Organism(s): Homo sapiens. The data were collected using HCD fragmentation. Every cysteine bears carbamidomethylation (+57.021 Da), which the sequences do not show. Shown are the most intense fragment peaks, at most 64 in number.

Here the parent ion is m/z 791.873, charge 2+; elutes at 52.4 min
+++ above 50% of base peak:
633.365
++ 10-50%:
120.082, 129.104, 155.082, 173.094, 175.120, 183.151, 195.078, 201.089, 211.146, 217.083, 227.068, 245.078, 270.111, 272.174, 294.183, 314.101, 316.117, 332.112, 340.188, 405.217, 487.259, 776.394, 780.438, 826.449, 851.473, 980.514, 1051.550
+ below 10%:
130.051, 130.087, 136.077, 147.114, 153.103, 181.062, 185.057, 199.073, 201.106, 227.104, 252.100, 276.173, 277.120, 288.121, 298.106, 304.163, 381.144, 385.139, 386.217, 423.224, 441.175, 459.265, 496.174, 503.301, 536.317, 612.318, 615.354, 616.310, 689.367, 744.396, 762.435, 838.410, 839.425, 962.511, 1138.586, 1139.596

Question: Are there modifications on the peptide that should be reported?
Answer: None to report.

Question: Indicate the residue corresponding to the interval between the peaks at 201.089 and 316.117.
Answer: With a residue mass of 115.027, aspartate (D) matches the gap of 115.028.

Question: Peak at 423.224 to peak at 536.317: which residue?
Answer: They sit 113.093 apart, and that matches leucine or isoleucine (L/I) (residue mass 113.084).

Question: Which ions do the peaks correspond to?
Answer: 633.365 y5, 245.078 internal ED, 201.089 b2, 340.188 internal PLE, 294.183 y2, 780.438 y6, 183.151 internal PL-CO, 405.217 y3-H2O, 487.259 internal FPLE, 120.082 F immonium, 316.117 b3, 211.146 internal PL, 173.094 a2, 851.473 y7, 980.514 y8, 129.104 y1-H2O, 1051.550 y9, 314.101 internal DES-H2O, 227.068 internal ED-H2O, 332.112 internal DES, 217.083 internal ES, 130.087 y1-NH3, 147.114 y1, 199.073 internal ES-H2O, 423.224 y3, 276.173 y2-H2O, 277.120 internal EF, 536.317 y4, 1139.596 y10 13C, 288.121 a3, 762.435 y6-H2O, 298.106 b3-H2O, 1138.586 y10, 615.354 y5-H2O, 962.511 y8-H2O

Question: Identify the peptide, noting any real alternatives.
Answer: AEDESAEAFPLEFK - very strong, 99%

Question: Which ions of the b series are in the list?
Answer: b2 and b3.